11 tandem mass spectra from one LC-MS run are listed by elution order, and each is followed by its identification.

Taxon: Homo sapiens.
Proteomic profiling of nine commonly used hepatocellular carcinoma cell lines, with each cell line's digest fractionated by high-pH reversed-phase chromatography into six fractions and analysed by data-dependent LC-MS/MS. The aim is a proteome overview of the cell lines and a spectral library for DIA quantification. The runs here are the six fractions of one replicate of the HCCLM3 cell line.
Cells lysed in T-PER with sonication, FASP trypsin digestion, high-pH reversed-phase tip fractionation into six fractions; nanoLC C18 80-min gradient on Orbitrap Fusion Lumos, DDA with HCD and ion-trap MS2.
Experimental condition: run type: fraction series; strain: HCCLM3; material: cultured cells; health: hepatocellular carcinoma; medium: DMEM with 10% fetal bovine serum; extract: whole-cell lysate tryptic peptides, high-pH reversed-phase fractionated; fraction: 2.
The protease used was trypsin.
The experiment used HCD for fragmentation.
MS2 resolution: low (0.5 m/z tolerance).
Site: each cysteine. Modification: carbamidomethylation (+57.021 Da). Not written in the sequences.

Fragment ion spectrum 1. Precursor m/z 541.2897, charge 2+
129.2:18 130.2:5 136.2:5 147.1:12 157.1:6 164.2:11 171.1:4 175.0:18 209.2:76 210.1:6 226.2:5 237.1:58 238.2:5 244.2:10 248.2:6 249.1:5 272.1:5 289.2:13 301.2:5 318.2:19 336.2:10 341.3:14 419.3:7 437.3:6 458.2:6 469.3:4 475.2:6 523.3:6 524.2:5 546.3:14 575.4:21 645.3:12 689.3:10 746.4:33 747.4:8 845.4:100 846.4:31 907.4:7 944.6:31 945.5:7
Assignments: y1 (175.0); y2 (289.2); y4 (475.2); y5 (546.3); y6 (645.3); y7 (746.4); y8 (845.4); y9 (944.6); b2 (237.1); b3 (336.2); b4 (437.3); b9 (907.4); y1-H2O (157.1); y2-NH3 (272.1); y4-NH3 (458.2); b3-H2O (318.2); b4-H2O (419.3); a2 (209.2); y7 isotope (747.4); y8 isotope (846.4); y9 isotope (945.5)
First choice: HVVTVAGENR
Posterior probability: 0.99
Chemical formula: C45H76N16O15
Monoisotopic mass: 1080.5676 Da
Peptide ends: one end was not made by the enzyme

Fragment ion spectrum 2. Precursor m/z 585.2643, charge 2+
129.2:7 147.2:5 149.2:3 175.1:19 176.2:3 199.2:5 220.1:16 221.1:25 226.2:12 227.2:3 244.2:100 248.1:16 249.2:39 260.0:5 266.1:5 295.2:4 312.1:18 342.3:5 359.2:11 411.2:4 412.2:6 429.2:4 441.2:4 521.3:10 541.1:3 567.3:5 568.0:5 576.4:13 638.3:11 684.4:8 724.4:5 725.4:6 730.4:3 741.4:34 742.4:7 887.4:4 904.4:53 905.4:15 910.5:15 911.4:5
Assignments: y1 (175.1); y2 (312.1); y3 (441.2); y5 (684.4); y6 (741.4); y7 (904.4); y8++ (521.3); b2 (266.1); b3 (429.2); y2-NH3 (295.2); y6-NH3 (724.4); y7-NH3 (887.4); b2-H2O (248.1); b2-NH3 (249.2); b3-H2O (411.2); b3-NH3 (412.2); precursor-H2O++ (576.4); y6 isotope (742.4); y7 isotope (905.4)
First choice: QHYGGWEHR
Posterior probability: 0.99
Chemical formula: C52H68N18O14
Monoisotopic mass: 1168.5162 Da
Peptide ends: one end was not made by the enzyme

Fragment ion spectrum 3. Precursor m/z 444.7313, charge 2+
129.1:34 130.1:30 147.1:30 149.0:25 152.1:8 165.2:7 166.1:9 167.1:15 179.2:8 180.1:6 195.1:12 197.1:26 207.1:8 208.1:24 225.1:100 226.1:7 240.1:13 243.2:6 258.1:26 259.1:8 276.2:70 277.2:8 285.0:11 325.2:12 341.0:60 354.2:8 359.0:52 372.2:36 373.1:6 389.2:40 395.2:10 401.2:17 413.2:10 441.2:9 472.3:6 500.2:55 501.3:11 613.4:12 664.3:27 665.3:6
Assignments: y1 (147.1); y2 (276.2); y3 (389.2); y5 (664.3); y6++ (401.2); b2 (225.1); b3 (372.2); b4 (500.2); b5 (613.4); y1-H2O (129.1); y2-H2O (258.1); b2-H2O (207.1); b2-NH3 (208.1); b3-H2O (354.2); a2 (197.1); a4 (472.3); b3 isotope (373.1); b4 isotope (501.3); y5 isotope (665.3)
First choice: SHFQIEK
Posterior probability: 0.99
Chemical formula: C40H61N11O12
Monoisotopic mass: 887.4501 Da
Peptide ends: one end was not made by the enzyme

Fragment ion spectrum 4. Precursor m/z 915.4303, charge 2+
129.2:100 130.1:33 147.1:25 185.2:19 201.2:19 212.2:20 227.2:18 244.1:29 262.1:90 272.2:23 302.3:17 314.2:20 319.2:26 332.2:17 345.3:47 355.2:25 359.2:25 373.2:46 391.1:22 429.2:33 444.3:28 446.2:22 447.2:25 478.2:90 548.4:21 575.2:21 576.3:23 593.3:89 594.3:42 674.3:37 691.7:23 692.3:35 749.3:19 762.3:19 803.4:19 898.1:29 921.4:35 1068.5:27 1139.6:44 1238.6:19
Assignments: y1 (147.1); y2 (262.1); y3 (391.1); y4 (478.2); y5 (593.3); y6 (692.3); y8 (921.4); y9 (1068.5); y10 (1139.6); y11 (1238.6); b7 (762.3); y1-H2O (129.2); y2-H2O (244.1); y7-NH3 (803.4); b2-H2O (212.2); b3-NH3 or y3-H2O (373.2); y5-H2O or b5-NH3 (575.2); b6-NH3 or y6-H2O (674.3); y5 isotope (594.3)
First choice: KTCTTVAFTQVN[Deamidated]SEDK
Posterior probability: 0.99
Chemical formula: C76H124N20O30S
Monoisotopic mass: 1828.8513 Da

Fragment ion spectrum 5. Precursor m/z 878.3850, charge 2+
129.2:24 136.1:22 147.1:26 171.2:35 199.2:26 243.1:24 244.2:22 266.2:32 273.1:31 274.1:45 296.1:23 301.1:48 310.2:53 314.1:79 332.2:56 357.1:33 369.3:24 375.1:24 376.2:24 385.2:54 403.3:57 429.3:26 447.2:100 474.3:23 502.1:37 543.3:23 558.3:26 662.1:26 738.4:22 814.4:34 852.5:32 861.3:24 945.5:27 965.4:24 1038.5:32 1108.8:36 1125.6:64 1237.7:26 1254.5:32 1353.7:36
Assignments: y1 (147.1); y2 (310.2); y3 (447.2); y5 (738.4); y6 (852.5); y7 (965.4); y8 (1125.6); y9 (1254.5); y10 (1353.7); b3 (332.2); b4 (403.3); y1-H2O (129.2); y3-H2O (429.3); y4-NH3 (558.3); b2-H2O (199.2); b3-H2O (314.1); b4-H2O (385.2); a4 (375.1); a5 (474.3); immonium Y (136.1)
First choice: ESDAVECLNYQHYK
Posterior probability: 0.99
Chemical formula: C75H110N20O27S
Monoisotopic mass: 1754.7570 Da
Peptide ends: one end was not made by the enzyme

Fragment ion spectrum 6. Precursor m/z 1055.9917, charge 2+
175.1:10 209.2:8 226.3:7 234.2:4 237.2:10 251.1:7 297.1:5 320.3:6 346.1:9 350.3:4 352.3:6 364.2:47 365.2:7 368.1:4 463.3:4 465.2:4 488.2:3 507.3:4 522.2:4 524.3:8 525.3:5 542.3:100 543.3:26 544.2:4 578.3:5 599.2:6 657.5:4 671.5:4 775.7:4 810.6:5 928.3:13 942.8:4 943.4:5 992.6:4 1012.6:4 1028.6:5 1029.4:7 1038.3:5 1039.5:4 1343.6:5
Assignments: y1 (175.1); y5 (542.3); y6 (657.5); y10 (1029.4); b3 (364.2); b4 (463.3); b5 (578.3); y5-H2O (524.3); b2-H2O (209.2); b3-H2O (346.1); b3 isotope (365.2); y5 isotope (543.3)
First choice: ILHVN[Deamidated]GFNGEGGEEDPQAAR
Posterior probability: 0.85
Chemical formula: C89H135N27O33
Monoisotopic mass: 2109.9716 Da

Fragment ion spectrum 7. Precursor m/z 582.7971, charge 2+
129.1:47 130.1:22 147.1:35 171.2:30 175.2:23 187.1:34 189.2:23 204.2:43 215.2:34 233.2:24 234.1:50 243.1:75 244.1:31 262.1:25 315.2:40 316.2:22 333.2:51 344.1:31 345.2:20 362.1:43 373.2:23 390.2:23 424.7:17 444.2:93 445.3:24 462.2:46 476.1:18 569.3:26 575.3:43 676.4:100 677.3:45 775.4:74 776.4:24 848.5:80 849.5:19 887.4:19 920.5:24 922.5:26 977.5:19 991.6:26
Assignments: y1 (147.1); y2 (204.2); y3 (333.2); y4 (462.2); y5 (575.3); y6 (676.4); y7 (775.4); y8 (922.5); b2 (129.1); b3 (243.1); b4 (390.2); b4-NH3 (373.2); a3 (215.2); a4 (362.1); y6 isotope (677.3); y7 isotope (776.4)
First choice: AGNFVTLEEGK
Posterior probability: 0.99
Chemical formula: C51H81N13O18
Monoisotopic mass: 1163.5823 Da
Peptide ends: one end was not made by the enzyme

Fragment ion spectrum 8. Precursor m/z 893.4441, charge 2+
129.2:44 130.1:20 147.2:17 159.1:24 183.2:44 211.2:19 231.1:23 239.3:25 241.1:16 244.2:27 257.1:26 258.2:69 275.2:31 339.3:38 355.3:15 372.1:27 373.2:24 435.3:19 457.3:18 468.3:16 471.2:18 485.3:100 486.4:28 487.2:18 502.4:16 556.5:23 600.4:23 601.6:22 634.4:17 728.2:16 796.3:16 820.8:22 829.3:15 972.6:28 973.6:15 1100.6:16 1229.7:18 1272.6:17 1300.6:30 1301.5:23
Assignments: y1 (147.2); y2 (275.2); y5 (556.5); y11 (1300.6); b3 (372.1); b5 (600.4); b8 (972.6); b9 (1100.6); y1-H2O (129.2); y2-H2O (257.1); y2-NH3 (258.2); b3-NH3 (355.3); a4 (457.3); a11 (1272.6); y4-NH3 or b4-NH3 (468.3); y4 or b4 (485.3); immonium W (159.1); b8 isotope (973.6); y11 isotope (1301.5)
First choice: KGWLDQEDQEAPLQK at M+1
Posterior probability: 0.99
Chemical formula: C78H121N21O27
Monoisotopic mass: 1783.8741 Da

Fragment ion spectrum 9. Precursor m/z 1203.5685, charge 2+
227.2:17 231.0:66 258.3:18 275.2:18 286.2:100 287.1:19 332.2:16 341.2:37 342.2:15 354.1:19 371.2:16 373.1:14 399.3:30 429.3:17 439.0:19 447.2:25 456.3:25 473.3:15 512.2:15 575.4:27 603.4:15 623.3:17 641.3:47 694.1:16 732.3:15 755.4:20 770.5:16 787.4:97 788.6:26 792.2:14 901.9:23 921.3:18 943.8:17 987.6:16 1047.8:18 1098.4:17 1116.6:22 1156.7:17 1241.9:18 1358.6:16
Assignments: y2 (275.2); y3 (332.2); y4 (447.2); y5 (575.4); y7 (787.4); y9 (987.6); y10 (1116.6); b3 (286.2); b4 (399.3); b5 (512.2); y4-H2O (429.3); y7-NH3 (770.5); a4 (371.2); a3 or y2-NH3 (258.3); y7 isotope (788.6)
First choice: GDILLDENCCVESLPDKDGKK at M+1
Posterior probability: 0.99
Chemical formula: C99H165N27O38S2
Monoisotopic mass: 2404.1250 Da

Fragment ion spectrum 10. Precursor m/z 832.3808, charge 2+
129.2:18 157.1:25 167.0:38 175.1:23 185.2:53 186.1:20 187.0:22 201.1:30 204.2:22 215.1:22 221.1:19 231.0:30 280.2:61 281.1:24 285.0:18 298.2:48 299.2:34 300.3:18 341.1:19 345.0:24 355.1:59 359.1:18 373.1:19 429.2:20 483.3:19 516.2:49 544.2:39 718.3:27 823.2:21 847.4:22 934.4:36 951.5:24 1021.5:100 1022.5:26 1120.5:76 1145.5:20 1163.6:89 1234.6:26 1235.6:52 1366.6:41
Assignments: y1 (175.1); y4 (516.2); y6 (718.3); y7 (847.4); y8 (934.4); y9 (1021.5); y10 (1120.5); y11 (1235.6); y12 (1366.6); b2 (185.2); b3 (298.2); b4 (429.2); b5 (544.2); b2-H2O (167.0); b3-H2O (280.2); a12 (1234.6); a2 or y1-H2O (157.1); precursor-H2O++ (823.2); y9 isotope (1022.5)
First choice: PSLMDVSSESDNNIR
Posterior probability: 0.99
Chemical formula: C66H110N20O28S
Monoisotopic mass: 1662.7519 Da

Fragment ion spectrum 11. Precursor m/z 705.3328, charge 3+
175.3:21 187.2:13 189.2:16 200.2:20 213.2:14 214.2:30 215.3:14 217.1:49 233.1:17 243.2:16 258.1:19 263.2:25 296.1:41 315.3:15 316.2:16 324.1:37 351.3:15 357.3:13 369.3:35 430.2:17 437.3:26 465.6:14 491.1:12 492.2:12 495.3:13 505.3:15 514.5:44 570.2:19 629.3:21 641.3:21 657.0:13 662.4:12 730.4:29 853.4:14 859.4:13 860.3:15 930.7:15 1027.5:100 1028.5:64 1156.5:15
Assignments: y1 (175.3); y4 (492.2); y5 (629.3); y5++ (315.3); y6 (730.4); y7 (859.4); y9 (1027.5); y9++ (514.5); y10 (1156.5); b2 (217.1); b3 (316.2); b4 (430.2); y9-H2O++ (505.3); y9 isotope (1028.5)
First choice: TDVNLEN[Deamidated]GLEPAETHSMVR at M+1
Posterior probability: 0.85
Chemical formula: C87H141N25O34S
Monoisotopic mass: 2111.9793 Da